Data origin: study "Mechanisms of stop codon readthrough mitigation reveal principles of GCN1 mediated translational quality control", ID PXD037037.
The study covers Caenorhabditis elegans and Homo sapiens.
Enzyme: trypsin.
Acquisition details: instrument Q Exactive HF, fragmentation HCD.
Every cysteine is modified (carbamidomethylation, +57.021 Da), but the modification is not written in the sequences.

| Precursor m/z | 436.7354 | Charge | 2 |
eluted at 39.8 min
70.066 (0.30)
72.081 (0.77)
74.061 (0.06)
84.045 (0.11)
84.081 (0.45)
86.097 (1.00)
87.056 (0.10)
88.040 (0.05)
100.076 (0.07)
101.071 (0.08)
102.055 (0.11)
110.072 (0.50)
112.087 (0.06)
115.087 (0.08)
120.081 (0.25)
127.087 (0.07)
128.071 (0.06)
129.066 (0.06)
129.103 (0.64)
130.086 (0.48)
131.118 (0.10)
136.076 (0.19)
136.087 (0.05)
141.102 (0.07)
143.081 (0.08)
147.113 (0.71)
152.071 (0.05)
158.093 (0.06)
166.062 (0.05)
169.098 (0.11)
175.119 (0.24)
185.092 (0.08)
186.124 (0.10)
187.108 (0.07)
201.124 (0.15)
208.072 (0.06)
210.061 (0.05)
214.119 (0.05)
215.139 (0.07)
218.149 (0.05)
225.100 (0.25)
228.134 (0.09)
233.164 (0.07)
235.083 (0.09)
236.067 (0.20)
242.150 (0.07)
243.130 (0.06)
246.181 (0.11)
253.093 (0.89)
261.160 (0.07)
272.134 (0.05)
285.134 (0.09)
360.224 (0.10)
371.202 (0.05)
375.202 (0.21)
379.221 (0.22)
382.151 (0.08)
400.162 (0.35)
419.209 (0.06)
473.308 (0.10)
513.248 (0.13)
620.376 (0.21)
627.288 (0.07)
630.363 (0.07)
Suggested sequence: DHFINVK (confidence 99%)
PTMs: none
Elemental formula: C40H61N11O11
Calculated monoisotopic mass: 871.4552 Da
Explained intensity: 72%
Bonds covered: 6 of 6
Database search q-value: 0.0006
From protein: SCP domain-containing protein (CELE_Y105C5B.17, Q9NAM4)
Location: 74-80
Species: Caenorhabditis elegans
Measured neutral mass: 871.456 Da
Residues the ladder does not order: none
Peak identities:
- 147.113: y1+
- 246.181: y2+
- 360.224: y3+
- 473.308: y4+
- 620.376: y5+
- 379.221: y6++
- 253.093: b2+
- 400.162: b3+
- 513.248: b4+
- 627.288: b5+
- 129.103: y1-H2O+
- 130.086: y1-NH3+
- 235.083: b2-H2O+
- 382.151: b3-H2O+
- 88.040: a1+
- 225.100: a2+
- 186.124: int NV-CO
- 214.119: int NV
- 228.134: int IN
- 233.164: int FI-CO
- 261.160: int FI
- 285.134: int HF
- 375.202: int FIN
- 72.081: V immonium
- 84.081: K-NH3 immonium
- 86.097: L/I immonium
- 87.056: N immonium
- 110.072: H immonium
- 120.081: F immonium